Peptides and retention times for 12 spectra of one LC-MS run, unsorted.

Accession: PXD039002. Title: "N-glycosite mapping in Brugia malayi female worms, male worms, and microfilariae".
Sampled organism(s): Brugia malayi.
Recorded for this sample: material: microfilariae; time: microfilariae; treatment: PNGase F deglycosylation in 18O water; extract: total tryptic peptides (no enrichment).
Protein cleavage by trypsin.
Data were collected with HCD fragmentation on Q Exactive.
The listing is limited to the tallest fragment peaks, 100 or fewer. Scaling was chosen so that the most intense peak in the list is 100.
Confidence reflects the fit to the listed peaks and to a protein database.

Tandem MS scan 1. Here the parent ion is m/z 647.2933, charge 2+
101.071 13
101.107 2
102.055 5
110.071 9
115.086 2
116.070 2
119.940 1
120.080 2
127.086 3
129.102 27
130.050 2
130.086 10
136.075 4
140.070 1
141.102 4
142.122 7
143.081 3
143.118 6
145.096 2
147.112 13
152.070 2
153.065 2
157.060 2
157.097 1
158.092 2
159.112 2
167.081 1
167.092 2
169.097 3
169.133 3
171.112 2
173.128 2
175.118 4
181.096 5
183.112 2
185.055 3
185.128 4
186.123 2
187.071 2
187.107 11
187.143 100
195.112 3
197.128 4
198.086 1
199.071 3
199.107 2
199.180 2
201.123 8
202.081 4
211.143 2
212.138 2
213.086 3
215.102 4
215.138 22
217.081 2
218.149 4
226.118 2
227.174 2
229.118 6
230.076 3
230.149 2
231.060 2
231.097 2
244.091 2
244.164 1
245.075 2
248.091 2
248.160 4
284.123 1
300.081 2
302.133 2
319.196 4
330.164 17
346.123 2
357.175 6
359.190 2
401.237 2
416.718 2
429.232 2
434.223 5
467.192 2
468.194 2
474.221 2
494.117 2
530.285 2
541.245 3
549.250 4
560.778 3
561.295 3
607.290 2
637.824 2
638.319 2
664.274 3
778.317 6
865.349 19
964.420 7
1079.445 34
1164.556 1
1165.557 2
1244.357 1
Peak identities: imm(K) (101.107); y1-H2O (129.102); y1-NH3 (130.086); y1 (147.112); int VS-CO (159.112); int VS-H2O (169.097); int VS (187.107); a2 (187.143); b2-H2O (197.128); int DT-H2O (199.071); y2-NH3 (201.123); int SN (202.081); int DV (215.102); b2 (215.138); int DT (217.081); y2 (218.149); int ID (229.118); int ND (230.076); int DD (231.060); int DVS-H2O (284.123); int DVS (302.133); y3 (319.196); b3 (330.164); a4 (401.237); b4 (429.232); y4 (434.223); y5 (549.250); y6 (664.274); y7 (778.317); y8 (865.349); y9 (964.420); y10 (1079.445)
Peptide: TIDVSNDDDTAK
Reliability: secure
Could also be: n/a
Retention time: 32.3 min

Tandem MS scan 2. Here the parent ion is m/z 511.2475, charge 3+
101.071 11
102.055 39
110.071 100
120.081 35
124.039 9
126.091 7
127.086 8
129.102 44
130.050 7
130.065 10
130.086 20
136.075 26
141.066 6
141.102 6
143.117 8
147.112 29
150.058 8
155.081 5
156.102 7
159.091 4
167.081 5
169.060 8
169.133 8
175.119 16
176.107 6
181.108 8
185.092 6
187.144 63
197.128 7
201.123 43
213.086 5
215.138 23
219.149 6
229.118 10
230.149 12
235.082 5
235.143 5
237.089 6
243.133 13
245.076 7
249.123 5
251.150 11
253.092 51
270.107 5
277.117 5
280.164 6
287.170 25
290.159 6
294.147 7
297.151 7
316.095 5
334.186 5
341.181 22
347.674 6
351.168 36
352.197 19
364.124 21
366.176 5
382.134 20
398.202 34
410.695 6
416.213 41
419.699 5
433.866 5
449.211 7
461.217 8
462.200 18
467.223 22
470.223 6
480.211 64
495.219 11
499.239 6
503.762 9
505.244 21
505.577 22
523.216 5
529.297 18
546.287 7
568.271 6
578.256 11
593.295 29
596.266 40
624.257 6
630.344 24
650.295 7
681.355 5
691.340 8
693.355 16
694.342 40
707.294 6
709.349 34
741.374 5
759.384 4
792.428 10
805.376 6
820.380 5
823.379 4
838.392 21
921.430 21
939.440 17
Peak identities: imm(E) (102.055); imm(H) (110.071); y1-H2O (129.102); y1-NH3 (130.086); y1 (147.112); a2 (187.144); b2-H2O (197.128); b2 (215.138); y2-CH4SO (230.149); int EL (243.133); int DE (245.076); int LH (251.150); int HD (253.092); y2-NH3 (277.117); y3-CH4SO (287.170); y2 (294.147); y5^2 (297.151); b3-H2O (334.186); y6^2 (347.674); y3 (351.168); b3 (352.197); int HDE-H2O (364.124); int LHD (366.176); int HDE (382.134); b7-H2O^2 (410.695); y4-CH4SO (416.213); b7^2 (419.699); b4-H2O (449.211); b8-H2O^2 (461.217); y4-H2O (462.200); b4 (467.223); b8^2 (470.223); y4 (480.211); int LHDE (495.219); precursor-H2O^3 (505.244); precursor-H2O^3 13C (505.577); y5-CH4SO (529.297); a5 (568.271); b5-H2O (578.256); y5 (593.295); b5 (596.266); y6-CH4SO (630.344); y11-H2O^2 (650.295); a6 (681.355); b6-H2O (691.340); y6 (694.342); b6 (709.349); y7-CH4SO (759.384); y7-H2O (805.376); b7-H2O (820.380); y7 (823.379); b7 (838.392); b8-H2O (921.430); b8 (939.440)
Peptide: TLHDELETIEGM(ox)K
Reliability: secure
Could also be: n/a
Retention time: 74.1 min

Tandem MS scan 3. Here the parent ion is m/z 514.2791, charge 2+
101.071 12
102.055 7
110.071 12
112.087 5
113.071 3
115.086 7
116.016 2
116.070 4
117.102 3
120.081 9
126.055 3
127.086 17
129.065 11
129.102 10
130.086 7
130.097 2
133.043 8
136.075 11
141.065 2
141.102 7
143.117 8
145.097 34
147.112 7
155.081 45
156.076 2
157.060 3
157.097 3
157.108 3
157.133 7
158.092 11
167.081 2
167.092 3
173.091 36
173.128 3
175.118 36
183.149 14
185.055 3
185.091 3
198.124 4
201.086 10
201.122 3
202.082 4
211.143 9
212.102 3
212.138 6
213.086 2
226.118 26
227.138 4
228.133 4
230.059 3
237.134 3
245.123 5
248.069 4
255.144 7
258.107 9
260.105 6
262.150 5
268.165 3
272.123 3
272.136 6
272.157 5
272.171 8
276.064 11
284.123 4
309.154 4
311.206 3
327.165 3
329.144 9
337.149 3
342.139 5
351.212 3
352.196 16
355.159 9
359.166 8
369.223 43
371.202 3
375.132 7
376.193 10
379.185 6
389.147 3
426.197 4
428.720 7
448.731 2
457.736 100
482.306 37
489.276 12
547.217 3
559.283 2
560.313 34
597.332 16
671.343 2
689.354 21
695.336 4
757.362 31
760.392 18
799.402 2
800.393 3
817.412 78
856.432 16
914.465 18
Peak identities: imm(E) (102.055); imm(R-NH3) (112.087); y1-H2O (157.108); y1-NH3 (158.092); y1 (175.118); a2 (183.149); b2 (211.143); int PGA (226.118); y2-NH3 (245.123); int GAE (258.107); y2 (262.150); b3 (268.165); int AEA (272.123); int GAEA (329.144); int PGAE (355.159); y3-NH3 (359.166); y3 (376.193); int PGAEA (426.197); y9-H2O^2 (448.731); y9^2 (457.736); y4 (489.276); y5 (560.313); y6-H2O (671.343); y6 (689.354); y7 (760.392); y8-H2O (799.402); y8-NH3 (800.393); y8 (817.412); y9 (914.465)
Peptide: IPGAEAINSR
Reliability: secure
Could also be: n/a
Likely interfering peptide: TAVC(cam)DIPPR, charge 2, m/z 514.76; its peaks: b2 (173.091); b3 (272.157); y2 (272.171); y3 (369.223); y4 (482.306); b5 (547.217); y5 (597.332); y6 (757.362); y7 (856.432)
Retention time: 40.5 min

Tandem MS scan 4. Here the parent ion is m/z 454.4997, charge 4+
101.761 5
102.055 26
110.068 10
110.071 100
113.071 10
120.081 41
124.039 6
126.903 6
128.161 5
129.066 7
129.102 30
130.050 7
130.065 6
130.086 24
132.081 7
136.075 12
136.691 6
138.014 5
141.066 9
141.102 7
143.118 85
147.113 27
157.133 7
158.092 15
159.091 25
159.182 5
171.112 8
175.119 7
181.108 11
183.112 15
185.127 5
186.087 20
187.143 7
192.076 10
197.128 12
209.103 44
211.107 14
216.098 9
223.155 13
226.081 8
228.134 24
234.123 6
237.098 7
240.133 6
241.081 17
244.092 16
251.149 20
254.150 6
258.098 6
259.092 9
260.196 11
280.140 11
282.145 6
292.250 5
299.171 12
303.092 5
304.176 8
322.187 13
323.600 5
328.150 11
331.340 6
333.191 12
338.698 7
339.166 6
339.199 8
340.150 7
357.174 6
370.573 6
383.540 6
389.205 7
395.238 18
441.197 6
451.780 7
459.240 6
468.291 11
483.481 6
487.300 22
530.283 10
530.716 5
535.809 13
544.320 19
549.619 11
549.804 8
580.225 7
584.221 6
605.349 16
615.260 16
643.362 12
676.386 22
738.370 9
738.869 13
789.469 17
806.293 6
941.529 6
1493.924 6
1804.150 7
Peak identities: imm(E) (102.055); imm(H) (110.071); y1-H2O (129.102); y1-NH3 (130.086); y1 (147.113); b2-NH3 (211.107); b2 (228.134); y2 (260.196); int AHA (280.140); int LNA (299.171); int IAH (322.187); y6^2 (338.698); b3-H2O (339.166); b3-NH3 (340.150); b3 (357.174); y7^2 (395.238); y8^2 (451.780); y4 (468.291); y9^2 (487.300); y10-NH3^2 (535.809); y10^2 (544.320); y5 (605.349); b5 (615.260); y6 (676.386); y7 (789.469)
Peptide: LNEEELNALIAHAHLK
Reliability: secure
Could also be: n/a
Retention time: 129.5 min

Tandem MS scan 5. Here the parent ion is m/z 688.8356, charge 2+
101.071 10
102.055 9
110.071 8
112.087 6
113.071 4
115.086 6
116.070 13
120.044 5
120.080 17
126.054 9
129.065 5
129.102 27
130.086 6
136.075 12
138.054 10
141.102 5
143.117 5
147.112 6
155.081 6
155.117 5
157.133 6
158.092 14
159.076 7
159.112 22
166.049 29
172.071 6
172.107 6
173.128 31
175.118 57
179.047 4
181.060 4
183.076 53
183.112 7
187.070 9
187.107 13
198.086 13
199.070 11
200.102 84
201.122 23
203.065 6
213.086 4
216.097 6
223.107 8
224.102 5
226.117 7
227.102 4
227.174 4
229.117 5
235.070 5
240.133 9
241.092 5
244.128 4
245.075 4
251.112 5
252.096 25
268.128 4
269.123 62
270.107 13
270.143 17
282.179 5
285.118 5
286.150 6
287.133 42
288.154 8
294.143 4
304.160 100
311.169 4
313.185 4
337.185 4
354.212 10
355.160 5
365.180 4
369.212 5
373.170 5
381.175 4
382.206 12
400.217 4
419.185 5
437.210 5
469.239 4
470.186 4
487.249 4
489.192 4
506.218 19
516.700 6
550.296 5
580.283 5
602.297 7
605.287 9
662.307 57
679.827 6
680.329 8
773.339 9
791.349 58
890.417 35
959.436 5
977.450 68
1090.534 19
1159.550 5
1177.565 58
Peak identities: imm(Q) (101.071); imm(E) (102.055); imm(R-NH3) (112.087); y1-NH3 (158.092); int EG-CO (159.076); int SV-CO (159.112); a2 (172.107); int SL-CO (173.128); y1 (175.118); b2-NH3 (183.076); int SL-H2O (183.112); int EG (187.070); int SV (187.107); int QS-H2O (198.086); b2 (200.102); int SL (201.122); int SD (203.065); int QS (216.097); int GVS-H2O (226.117); int VE (229.117); int GVS (244.128); int DE (245.075); b3-H2O (269.123); b3-NH3 (270.107); int SLS-H2O (270.143); y2-H2O (286.150); b3 (287.133); int SLS (288.154); y2 (304.160); int SVEG (373.170); b4-H2O (382.206); b4 (400.217); y3 (419.185); b5-H2O (469.239); b5 (487.249); y4-NH3 (489.192); y4 (506.218); y11-H2O^2 (580.283); y5 (605.287); y6 (662.307); precursor-H2O^2 (679.827); precursor-H2O^2 13C (680.329); y7-H2O (773.339); y7 (791.349); y8 (890.417); y9-H2O (959.436); y9 (977.450); y10 (1090.534); y11-H2O (1159.550); y11 (1177.565)
Peptide: AQSLSVEGVSDER
Reliability: secure
Could also be: n/a
Retention time: 47.4 min

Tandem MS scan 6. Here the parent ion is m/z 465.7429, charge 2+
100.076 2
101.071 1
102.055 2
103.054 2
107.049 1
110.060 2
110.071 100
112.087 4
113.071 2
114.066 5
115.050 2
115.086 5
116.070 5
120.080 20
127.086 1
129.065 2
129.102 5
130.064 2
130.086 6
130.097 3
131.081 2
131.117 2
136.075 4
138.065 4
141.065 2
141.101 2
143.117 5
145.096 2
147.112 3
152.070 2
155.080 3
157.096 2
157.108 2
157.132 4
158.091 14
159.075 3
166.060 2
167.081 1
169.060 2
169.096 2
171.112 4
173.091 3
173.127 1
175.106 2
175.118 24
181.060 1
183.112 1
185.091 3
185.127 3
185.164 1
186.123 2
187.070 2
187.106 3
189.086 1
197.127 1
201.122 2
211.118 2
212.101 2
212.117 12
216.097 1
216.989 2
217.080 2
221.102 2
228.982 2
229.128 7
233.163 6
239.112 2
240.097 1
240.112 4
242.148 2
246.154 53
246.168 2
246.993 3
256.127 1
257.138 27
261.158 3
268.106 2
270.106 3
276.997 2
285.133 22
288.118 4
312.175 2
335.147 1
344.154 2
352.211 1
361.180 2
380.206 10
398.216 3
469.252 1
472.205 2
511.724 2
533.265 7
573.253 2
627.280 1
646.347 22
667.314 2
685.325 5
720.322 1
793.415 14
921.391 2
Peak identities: imm(H) (110.071); imm(R-NH3) (112.087); imm(F) (120.080); int AT-CO (145.096); int AT-H2O (155.080); y1-H2O (157.108); int IA-CO (157.132); y1-NH3 (158.091); int DA-CO (159.075); int AT (173.091); y1 (175.118); int IA (185.127); int DA (187.070); int TD-CO (189.086); int TD (217.080); y2-NH3 (229.128); int FI-CO (233.163); y2 (246.154); a2 (257.138); int FI (261.158); int ATD-H2O (270.106); b2 (285.133); int ATD (288.118); y3-NH3 (344.154); y3 (361.180); b3-H2O (380.206); b3 (398.216); b4 (469.252); y5 (533.265); y6 (646.347); b6-H2O (667.314); b6 (685.325); y7 (793.415)
Peptide: HFIATDAR
Reliability: secure
Could also be: n/a
Retention time: 30.9 min

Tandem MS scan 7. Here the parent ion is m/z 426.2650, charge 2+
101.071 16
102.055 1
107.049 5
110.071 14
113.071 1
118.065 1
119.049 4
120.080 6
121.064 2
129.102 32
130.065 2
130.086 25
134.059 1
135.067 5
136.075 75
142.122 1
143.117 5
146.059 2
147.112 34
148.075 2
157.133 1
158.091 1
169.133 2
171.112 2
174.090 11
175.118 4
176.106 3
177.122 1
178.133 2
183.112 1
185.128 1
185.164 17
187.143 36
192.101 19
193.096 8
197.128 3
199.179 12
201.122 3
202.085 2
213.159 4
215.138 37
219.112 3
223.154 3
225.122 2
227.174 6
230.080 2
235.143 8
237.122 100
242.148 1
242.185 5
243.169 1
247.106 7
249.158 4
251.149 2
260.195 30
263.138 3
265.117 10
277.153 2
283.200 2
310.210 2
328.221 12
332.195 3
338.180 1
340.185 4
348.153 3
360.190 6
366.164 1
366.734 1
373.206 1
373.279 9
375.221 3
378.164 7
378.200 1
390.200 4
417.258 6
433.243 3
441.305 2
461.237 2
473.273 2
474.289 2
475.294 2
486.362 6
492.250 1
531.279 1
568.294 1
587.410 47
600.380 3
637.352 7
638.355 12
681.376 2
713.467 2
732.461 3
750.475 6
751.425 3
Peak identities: y1-H2O (129.102); y1-NH3 (130.086); imm(Y) (136.075); y1 (147.112); int TL-CO (187.143); int TL-H2O (197.128); int LI-CO (199.179); int TL (215.138); int LI (227.174); a2 (237.122); y2-H2O (242.185); y2-NH3 (243.169); b2-H2O (247.106); y2 (260.195); b2 (265.117); int TLI-H2O (310.210); int TLI (328.221); b3-H2O (348.153); int YTL-H2O (360.190); b3 (366.164); y6-H2O^2 (366.734); y3 (373.279); int YTL (378.200); precursor-H2O^2 (417.258); int TLIL (441.305); b4-H2O (461.237); y4 (486.362); y5 (587.410); y6-H2O (732.461); y6 (750.475)
Peptide: TYTLILK
Reliability: secure
Could also be: n/a
Retention time: 56.4 min

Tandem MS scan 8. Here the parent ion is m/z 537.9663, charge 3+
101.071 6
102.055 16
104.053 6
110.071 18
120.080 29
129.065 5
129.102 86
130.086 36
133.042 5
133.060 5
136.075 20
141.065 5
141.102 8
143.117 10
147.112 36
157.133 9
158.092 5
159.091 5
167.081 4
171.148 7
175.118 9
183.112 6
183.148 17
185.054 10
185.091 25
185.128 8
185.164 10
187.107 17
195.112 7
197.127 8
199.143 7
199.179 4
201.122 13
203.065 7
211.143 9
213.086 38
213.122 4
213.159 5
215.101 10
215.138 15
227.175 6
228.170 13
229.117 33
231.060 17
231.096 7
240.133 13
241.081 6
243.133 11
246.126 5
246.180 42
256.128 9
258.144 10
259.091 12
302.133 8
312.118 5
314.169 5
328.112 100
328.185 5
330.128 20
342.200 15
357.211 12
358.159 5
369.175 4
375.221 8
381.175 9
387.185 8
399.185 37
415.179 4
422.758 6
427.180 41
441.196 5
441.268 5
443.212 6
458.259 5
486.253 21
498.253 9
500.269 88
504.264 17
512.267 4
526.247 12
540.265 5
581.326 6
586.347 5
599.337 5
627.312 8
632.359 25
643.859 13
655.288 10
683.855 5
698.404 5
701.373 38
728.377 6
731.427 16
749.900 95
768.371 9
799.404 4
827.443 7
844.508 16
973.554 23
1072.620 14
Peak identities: imm(E) (102.055); y1-H2O (129.102); y1-NH3 (130.086); y1 (147.112); a2 (183.148); b2 (211.143); y2-H2O (228.170); y2 (246.180); int DVV (314.169); int PDD (328.112); int VVE (328.185); int DDV (330.128); int VEL (342.200); y3-H2O (357.211); int EEV (358.159); int KEE-H2O (369.175); y3 (375.221); int KEE (387.185); y7^2 (422.758); int PDDV (427.180); b4 (441.196); int VVEL (441.268); int DVVE (443.212); y4-H2O (486.253); y13^3 (500.269); y4 (504.264); a5 (512.267); int PDDVV (526.247); b5 (540.265); y10^2 (586.347); y5 (632.359); y11^2 (643.859); int PDDVVE (655.288); b12^2 (683.855); y12^2 (701.373); y6 (731.427); y13^2 (749.900); b7 (768.371); y7 (844.508); y8 (973.554); y9 (1072.620)
Peptide: IPDDVVELVKEEVK
Reliability: secure
Could also be: n/a
Retention time: 89.6 min

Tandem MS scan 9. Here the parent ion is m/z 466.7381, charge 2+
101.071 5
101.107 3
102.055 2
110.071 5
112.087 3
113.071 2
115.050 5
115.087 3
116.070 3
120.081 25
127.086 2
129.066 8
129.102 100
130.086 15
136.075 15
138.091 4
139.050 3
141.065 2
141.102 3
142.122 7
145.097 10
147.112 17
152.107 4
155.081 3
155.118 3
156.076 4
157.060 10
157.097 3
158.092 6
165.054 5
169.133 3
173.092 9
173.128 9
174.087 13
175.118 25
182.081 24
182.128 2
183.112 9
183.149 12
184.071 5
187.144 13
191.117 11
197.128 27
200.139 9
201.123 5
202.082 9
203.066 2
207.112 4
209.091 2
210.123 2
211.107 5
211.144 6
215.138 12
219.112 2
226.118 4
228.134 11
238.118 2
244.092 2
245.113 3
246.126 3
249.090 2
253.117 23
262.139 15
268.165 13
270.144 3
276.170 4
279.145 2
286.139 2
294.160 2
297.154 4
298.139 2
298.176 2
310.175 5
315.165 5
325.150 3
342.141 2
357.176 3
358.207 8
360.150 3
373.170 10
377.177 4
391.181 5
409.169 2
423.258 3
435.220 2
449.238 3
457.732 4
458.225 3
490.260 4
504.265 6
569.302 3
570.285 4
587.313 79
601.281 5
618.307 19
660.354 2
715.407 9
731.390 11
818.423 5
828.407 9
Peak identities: imm(K) (101.107); imm(E) (102.055); y1-H2O (129.102); y1-NH3 (130.086); y1 (147.112); a2 (174.087); b2-H2O (184.071); b2 (202.082); y2-NH3 (245.113); y2 (262.139); b3-H2O (297.154); b3-NH3 (298.139); b3 (315.165); y3-H2O (373.170); y3 (391.181); precursor-H2O^2 (457.732); precursor-NH3^2 (458.225); y4 (504.265); y5-NH3 (601.281); y5 (618.307); y6 (731.390); y7 (818.423)
Peptide: NSINLEDK
Reliability: secure
Could also be: n/a
Retention time: 33.3 min

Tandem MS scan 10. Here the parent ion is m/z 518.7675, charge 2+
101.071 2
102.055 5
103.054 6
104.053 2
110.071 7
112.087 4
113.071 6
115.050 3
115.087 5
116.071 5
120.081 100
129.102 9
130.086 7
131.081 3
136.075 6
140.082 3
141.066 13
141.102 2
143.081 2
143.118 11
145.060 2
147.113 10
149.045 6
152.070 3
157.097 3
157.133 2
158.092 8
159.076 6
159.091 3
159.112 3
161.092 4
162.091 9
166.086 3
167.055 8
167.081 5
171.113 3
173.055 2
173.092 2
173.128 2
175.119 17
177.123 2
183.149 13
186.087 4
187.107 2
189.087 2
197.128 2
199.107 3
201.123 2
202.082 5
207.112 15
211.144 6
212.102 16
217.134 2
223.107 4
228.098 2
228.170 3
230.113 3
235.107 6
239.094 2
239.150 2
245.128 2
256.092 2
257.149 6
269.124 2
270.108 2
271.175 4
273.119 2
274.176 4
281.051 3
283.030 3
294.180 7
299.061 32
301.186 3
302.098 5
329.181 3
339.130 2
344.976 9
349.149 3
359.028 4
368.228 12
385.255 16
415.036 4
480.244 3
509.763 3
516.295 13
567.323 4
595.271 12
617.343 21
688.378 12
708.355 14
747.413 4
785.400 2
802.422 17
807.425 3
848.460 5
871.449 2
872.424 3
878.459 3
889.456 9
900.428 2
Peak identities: imm(M) (104.053); imm(R-NH3) (112.087); imm(F) (120.081); y1-NH3 (158.092); int AT (173.092); y1 (175.119); int PL-CO (183.149); int NA (186.087); int SN (202.082); a2 (207.112); int PL (211.144); b2 (235.107); y2-NH3 (271.175); int SNA (273.119); b3 (349.149); y3-NH3 (368.228); y3 (385.255); precursor-H2O^2 (509.763); y4 (516.295); y5 (617.343); y6 (688.378); y7-NH3 (785.400); y7 (802.422); y8-H2O (871.449); y8-NH3 (872.424); y8 (889.456)
Peptide: FSNATMPLR
Reliability: secure
Could also be: n/a
Retention time: 47.9 min

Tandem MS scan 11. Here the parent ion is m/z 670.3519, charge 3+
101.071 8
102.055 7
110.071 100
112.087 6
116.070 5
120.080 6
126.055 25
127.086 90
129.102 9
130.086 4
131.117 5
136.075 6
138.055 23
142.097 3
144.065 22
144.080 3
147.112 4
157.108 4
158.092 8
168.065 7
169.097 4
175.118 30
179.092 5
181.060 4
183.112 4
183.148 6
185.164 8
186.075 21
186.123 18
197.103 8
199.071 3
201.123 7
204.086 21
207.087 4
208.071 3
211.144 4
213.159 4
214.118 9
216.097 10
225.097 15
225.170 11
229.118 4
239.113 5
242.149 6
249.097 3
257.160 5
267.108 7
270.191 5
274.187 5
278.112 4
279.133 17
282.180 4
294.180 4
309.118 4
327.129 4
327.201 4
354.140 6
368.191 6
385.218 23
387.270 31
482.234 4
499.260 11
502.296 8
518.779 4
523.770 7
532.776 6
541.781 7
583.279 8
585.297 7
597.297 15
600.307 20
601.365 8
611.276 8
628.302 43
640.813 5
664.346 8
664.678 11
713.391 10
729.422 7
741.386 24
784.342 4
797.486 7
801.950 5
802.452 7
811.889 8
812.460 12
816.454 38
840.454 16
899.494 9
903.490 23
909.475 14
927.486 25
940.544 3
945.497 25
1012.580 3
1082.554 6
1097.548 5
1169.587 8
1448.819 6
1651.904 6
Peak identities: imm(Q) (101.071); imm(E) (102.055); imm(H) (110.071); imm(R-NH3) (112.087); b2-NH3^2 (127.086); y1-H2O (157.108); y1-NH3 (158.092); y1 (175.118); int LV-CO (185.164); int SH-CO (197.103); int LD-CO (201.123); int SH-H2O (207.087); int LV (213.159); int SQ (216.097); int SH (225.097); int LD (229.118); int HE-CO (239.113); int HE-H2O (249.097); y2-NH3 (257.160); int HE (267.108); b2 (270.191); y2 (274.187); int SHE (354.140); b3-NH3 (368.191); b3 (385.218); y3 (387.270); b4-NH3 (482.234); b4 (499.260); y4 (502.296); b9-H2O^2 (523.770); b9^2 (532.776); y9^2 (541.781); y10^2 (585.297); b10^2 (597.297); a5 (600.307); y5 (601.365); b5-NH3 (611.276); b5 (628.302); b11^2 (640.813); precursor-H2O^3 (664.346); precursor-NH3^3 (664.678); a6 (713.391); y6 (729.422); b6 (741.386); b14^2 (811.889); a7 (812.460); y7 (816.454); b7 (840.454); a8 (899.494); b8-H2O (909.475); b8 (927.486); y8 (945.497); y9 (1082.554); y10 (1169.587)
Peptide: RLDNELVSHESQVDLVR
Reliability: secure
Could also be: n/a
Retention time: 59.9 min

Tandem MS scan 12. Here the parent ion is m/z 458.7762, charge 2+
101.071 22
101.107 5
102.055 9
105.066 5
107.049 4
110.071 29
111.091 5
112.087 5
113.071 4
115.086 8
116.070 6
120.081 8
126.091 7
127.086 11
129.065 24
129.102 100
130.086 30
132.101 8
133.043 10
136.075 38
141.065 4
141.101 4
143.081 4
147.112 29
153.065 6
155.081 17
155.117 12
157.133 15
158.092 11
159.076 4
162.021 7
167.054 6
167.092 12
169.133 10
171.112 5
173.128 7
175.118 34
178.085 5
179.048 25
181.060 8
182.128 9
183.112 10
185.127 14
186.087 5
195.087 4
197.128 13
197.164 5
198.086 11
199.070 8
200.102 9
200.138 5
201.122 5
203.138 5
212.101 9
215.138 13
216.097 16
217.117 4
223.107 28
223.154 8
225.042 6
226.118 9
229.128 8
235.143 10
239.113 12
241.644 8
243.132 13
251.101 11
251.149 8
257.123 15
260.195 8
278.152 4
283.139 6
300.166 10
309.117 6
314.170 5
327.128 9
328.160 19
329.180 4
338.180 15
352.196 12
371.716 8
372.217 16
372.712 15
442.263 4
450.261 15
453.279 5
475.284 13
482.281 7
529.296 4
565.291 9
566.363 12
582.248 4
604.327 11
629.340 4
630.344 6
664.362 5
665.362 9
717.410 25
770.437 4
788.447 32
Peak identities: imm(Q) (101.071); a1 (101.107); imm(E) (102.055); y1-H2O (129.102); y1-NH3 (130.086); y1 (147.112); b2-H2O (182.128); b2-NH3 (183.112); b2 (200.138); y2 (260.195); b6^2 (329.180); b4 (442.263); precursor-NH3^2 (450.261); y4 (475.284); b5 (529.296); y5 (604.327); y6 (717.410); b7 (770.437); y7 (788.447)
Peptide: KALESQLK
Reliability: secure
Could also be: n/a
Retention time: 27.6 min